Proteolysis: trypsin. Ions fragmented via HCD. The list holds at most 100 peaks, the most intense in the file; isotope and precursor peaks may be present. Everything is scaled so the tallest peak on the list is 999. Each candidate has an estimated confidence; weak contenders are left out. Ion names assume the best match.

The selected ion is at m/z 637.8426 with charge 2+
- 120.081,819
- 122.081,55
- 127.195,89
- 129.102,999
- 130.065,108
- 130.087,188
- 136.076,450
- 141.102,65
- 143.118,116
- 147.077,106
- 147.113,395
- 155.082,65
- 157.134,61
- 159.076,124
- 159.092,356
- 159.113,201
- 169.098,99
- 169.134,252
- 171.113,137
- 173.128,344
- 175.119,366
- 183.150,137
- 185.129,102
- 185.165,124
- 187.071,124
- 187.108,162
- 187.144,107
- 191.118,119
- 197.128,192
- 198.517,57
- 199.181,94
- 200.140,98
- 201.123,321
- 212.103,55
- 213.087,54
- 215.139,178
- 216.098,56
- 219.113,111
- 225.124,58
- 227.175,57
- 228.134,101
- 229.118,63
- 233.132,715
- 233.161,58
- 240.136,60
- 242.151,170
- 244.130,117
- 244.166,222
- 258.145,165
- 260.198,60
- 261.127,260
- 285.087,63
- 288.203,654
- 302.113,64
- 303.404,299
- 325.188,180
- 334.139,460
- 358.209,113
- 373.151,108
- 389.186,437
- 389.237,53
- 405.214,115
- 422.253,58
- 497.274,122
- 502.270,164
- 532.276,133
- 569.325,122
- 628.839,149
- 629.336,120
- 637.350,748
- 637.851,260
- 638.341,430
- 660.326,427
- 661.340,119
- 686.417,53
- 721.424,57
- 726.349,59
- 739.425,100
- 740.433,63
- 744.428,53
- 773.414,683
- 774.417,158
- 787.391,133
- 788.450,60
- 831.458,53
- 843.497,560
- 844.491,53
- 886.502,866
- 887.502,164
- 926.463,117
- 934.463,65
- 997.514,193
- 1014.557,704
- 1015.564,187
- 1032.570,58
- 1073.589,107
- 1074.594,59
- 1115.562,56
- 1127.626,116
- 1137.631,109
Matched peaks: y7 886.50, a2 233.13, y8 1014.56, y6 773.41, y2 288.20, b3 389.19, y5 660.33, y1 175.12, b2 261.13, b2-CH4SO 197.13, y8 isotope 1015.56, b3-CH4SO 325.19, b4 502.27, y7 isotope 887.50, y6 isotope 774.42, parent-H2O++ 628.84, y4 532.28, parent-H2O++ isotope 629.34, y9 1127.63
Proposed peptide: M[+15.9949]LQLLQEDLR 99%
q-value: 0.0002; Precursor neutral mass: 1273.671 Da; Residues the ladder does not order: E7-D8